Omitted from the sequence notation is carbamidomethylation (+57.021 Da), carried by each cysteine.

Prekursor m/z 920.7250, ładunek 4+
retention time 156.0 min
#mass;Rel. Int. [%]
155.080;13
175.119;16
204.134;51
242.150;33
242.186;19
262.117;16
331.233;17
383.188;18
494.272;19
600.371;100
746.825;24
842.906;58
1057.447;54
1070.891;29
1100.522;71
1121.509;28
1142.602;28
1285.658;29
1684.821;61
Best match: LQDNGVLLEGSLLKPSMTVPGVECPDKSDPATIAK (60%)
Precursor neutral mass: 3678.871 Da
Assignments: 331.23 y3, 600.37 y6, 1142.60 y11, 1684.82 y16, 842.91 y16^2, 1100.52 y21^2, 242.15 b2, 155.08 int(PG), 242.19 int(LK)

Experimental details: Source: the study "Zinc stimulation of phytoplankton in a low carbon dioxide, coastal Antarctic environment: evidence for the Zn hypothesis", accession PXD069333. Proteolytic enzyme: trypsin. Spectra from Orbitrap Fusion.